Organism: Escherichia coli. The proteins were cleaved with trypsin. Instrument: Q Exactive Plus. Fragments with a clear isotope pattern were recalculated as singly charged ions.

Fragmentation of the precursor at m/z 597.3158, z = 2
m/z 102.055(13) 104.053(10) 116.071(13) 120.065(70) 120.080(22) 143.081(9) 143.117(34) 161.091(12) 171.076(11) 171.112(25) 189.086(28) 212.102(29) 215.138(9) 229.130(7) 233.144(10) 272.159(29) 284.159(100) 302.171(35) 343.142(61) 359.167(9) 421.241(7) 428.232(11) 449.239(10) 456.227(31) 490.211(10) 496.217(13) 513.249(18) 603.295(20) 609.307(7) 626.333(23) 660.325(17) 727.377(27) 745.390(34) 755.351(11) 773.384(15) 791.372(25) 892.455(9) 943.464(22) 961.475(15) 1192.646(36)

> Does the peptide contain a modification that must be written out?
None.

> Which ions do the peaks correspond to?
102.055 y1-H2O, 104.053 M immonium, 120.065 y1, 120.080 F immonium, 143.117 int. IG-CO, 161.091 a2, 171.076 b2-H2O, 171.112 int. IG, 189.086 b2, 212.102 int. PN, 215.138 y2-H2O, 272.159 y3-H2O, 284.159 b3-H2O, 302.171 b3, 343.142 int. PNM, 359.167 int. FPN, 421.241 a4, 449.239 b4, 456.227 int. PNMI, 490.211 int. FPNM, 513.249 int. PNMIG, 626.333 int. PNMIGL, 660.325 b6, 727.377 y7-H2O, 745.390 y7, 791.372 b7, 892.455 y8, 943.464 b9-H2O, 961.475 b9

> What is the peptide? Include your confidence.
STIFPNMIGLT 0.99

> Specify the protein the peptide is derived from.
Small ribosomal subunit protein uS19 (rpsS, P0A7U5), residues 38 to 48.

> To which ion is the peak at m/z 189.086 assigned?
That's b2 at m/z 189.086, in other words the first 2 residues (ST), charge 1+.